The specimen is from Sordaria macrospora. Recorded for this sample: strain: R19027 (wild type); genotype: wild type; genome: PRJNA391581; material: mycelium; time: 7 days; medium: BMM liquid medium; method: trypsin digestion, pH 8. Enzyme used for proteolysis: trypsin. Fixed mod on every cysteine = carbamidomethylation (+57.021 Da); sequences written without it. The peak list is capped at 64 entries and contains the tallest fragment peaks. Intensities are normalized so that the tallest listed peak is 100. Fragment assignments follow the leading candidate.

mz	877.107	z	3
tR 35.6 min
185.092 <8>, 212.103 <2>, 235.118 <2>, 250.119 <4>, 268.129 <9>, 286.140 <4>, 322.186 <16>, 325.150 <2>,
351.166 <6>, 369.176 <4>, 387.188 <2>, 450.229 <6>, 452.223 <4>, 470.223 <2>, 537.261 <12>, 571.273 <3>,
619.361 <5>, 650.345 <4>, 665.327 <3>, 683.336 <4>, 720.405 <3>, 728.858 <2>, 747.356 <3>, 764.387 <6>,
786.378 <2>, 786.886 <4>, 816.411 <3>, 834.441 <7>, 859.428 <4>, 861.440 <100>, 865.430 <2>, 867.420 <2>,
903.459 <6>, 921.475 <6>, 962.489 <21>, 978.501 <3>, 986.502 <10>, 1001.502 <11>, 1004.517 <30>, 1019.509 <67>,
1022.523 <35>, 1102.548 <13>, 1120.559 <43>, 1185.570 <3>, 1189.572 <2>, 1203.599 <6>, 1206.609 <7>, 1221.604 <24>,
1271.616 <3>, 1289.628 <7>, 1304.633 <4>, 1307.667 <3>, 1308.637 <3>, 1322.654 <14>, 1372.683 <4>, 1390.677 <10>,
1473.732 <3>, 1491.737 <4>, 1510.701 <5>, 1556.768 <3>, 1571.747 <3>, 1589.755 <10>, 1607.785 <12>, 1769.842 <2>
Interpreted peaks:
ion	m/z
y8	861.440
y10	1019.509
y11	1120.559
b10	1022.523
b10-H2O	1004.517
y12	1221.604
y9	962.489
b3	322.186
y13	1322.654
b11-NH3	1102.548
y5	537.261
y16	1607.785
y10-H2O	1001.502
int. STP-H2O	268.129
int. PS	185.092
b12	1206.609
b8	834.441
b9	921.475
y7	764.387
y12-H2O	1203.599
b9-H2O	903.459
y4	450.229
b6	619.361
y6	650.345
b15-H2O	1491.737
y13-H2O	1304.633
int. STP	286.140
b7	720.405
b13	1307.667
y7-NH3	747.356
int. HP	235.118
int. TPST	387.188
b12-NH3	1189.572
int. PN	212.103
First choice: LAHPSITNSTPSTTTTGTPNLSSTSR
Probability: 99%
Cleavages seen: 17 of 25; Protein: Uncharacterized protein (SMACR_08140, A0A8S8ZC85); Species: Sordaria macrospora; Stretches of unproven order: L1-H3, P4-I6, P11-S12, S23-R26